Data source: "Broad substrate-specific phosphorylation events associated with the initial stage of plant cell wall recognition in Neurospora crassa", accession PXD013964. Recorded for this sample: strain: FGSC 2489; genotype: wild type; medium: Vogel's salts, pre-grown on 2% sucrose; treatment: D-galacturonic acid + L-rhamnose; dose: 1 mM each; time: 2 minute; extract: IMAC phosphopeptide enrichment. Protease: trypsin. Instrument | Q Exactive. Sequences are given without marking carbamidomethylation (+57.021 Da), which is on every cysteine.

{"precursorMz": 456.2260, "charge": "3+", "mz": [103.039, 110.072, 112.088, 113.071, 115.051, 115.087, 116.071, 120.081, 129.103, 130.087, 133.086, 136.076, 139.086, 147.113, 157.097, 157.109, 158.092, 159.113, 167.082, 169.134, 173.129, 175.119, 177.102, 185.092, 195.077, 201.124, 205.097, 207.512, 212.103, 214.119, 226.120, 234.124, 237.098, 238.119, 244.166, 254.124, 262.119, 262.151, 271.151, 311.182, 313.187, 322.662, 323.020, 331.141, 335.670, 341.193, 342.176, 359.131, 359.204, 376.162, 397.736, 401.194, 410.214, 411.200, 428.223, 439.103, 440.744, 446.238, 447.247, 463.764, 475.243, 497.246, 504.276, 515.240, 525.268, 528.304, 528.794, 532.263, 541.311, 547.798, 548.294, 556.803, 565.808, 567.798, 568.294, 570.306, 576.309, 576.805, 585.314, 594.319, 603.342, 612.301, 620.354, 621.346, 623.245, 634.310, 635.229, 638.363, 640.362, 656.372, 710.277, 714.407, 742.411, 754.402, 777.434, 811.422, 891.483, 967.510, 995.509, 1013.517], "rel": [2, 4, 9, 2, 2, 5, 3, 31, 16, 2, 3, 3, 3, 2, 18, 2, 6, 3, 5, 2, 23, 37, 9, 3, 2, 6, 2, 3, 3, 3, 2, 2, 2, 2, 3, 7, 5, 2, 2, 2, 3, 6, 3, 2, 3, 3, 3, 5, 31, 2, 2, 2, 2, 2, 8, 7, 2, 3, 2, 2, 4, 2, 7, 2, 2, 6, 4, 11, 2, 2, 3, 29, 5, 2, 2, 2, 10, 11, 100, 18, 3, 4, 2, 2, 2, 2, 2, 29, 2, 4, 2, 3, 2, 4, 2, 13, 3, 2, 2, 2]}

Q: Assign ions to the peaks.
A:
y1	175.119
y2	262.151
y3	359.204
b2	157.097
b3	214.119
y1-H2O	157.109
y1-NH3	158.092
y3-H2O	341.193
y3-NH3	342.176
y4-H3PO4	428.223
y5-H3PO4	541.311
y6-H3PO4	638.363
y7-H3PO4 2+	397.736
y10-H3PO4 2+	556.803
y11-H3PO4 2+	585.314
b2-H2O	139.086
b10-H3PO4 2+	504.276
a2	129.103
GG internal	115.051
PS-H2O internal	167.082
GF-CO internal	177.102
PS internal	185.092
GF internal	205.097
FN-CO internal	234.124
FN internal	262.119
NR internal	271.151
GGFN internal	376.162
GFNR internal	475.243
immonium R-NH3	112.088
immonium F	120.081

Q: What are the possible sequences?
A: VGGFNRPLS[+79.9663]PSR (99%)

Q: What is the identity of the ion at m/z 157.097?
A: Ion b2 is the peak at m/z 157.097: the first 2 residues (VG), charge 1+.

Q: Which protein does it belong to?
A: U4/U6.U5 small nuclear ribonucleoprotein 27kDa protein domain-containing protein (NCU17009, V5IML7), residues 284 to 295.